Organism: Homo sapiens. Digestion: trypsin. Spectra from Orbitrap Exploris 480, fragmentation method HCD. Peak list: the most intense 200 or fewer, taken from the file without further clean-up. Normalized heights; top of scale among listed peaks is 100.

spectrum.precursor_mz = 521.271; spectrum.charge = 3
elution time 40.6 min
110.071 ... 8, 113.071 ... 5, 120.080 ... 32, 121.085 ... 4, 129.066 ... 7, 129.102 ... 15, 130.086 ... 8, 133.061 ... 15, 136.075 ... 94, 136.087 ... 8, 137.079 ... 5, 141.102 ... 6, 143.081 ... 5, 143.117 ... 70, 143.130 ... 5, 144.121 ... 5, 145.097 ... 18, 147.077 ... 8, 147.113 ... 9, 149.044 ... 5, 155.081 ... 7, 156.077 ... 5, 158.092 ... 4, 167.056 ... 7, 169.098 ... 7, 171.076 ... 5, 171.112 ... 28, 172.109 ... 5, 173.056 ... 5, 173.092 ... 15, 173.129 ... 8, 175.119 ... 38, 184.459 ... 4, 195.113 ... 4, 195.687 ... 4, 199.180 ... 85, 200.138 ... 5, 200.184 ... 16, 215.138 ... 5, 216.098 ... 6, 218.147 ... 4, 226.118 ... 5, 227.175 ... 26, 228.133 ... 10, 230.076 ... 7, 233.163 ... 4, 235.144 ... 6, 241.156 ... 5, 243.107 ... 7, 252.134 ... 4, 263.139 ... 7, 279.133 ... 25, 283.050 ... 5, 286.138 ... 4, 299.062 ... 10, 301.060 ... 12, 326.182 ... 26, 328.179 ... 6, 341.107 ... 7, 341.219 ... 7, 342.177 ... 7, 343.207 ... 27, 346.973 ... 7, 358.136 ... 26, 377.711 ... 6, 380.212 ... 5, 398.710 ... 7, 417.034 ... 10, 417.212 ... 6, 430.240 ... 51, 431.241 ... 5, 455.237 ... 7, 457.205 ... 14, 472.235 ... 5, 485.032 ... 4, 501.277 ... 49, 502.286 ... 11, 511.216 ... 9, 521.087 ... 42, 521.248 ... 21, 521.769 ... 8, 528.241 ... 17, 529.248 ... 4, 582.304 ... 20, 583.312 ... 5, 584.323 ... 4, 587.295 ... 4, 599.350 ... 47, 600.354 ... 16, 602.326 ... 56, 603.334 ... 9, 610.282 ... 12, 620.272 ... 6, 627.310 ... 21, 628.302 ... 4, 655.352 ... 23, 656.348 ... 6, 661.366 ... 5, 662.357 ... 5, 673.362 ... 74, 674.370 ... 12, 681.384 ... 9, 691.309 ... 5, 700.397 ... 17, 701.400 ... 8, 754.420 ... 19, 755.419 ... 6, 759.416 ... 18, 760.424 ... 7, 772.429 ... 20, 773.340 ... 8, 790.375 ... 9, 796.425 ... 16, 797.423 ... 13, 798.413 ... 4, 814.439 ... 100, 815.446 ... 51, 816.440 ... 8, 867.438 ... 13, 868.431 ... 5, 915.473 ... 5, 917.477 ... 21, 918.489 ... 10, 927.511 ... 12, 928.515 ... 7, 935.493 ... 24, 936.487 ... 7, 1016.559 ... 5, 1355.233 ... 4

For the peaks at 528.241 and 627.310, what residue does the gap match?
Between the peaks lies a gap of 99.069, matching valine (V), for which the residue mass is 99.068.

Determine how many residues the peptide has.
Residues: 15.

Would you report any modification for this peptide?
No.

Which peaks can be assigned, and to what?
175.119,y1 +R
343.207,y3 +PA
172.109,y3++
430.240,y4 +S
501.277,y5 +A
602.326,y6 +T
673.362,y7 +A
772.429,y8 +V
935.493,y9 +Y
171.112,b2 +AV
286.138,b3 +D
528.241,b5 +NQ
627.310,b6 +V
790.375,b7 +Y
158.092,y1-NH3
326.182,y3-NH3
655.352,y7-H2O
328.179,y7-H2O++
754.420,y8-H2O
377.711,y8-H2O++
917.477,y9-H2O
1016.559,y10-H2O
511.216,b5-NH3
610.282,b6-NH3
773.340,b7-NH3
143.117,a2
141.102,internal PA-CO
145.097,internal AT-CO
155.081,internal AT-H2O
169.098,internal PA
173.092,internal AT
200.138,internal QV-CO
228.133,internal QV
230.076,internal DN
235.144,internal VY-CO
243.107,internal NQ
263.139,internal VY
342.177,internal NQV
358.136,internal DNQ
457.205,internal VDNQ
136.075,imm. Y
137.079,imm. Y M+1
144.121,a2 M+1
431.241,y4 M+1
529.248,b5 M+1
603.334,y6 M+1
674.370,y7 M+1
755.419,y8-H2O M+1

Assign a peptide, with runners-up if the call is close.
  AVDNQVYVATASPAR (confidence 0.99)
Likely interfering peptide: IINTPEVVR (2+, m/z 520.81): b2 227.175, b3 341.219, y5 599.350, y6 700.397, y7 814.439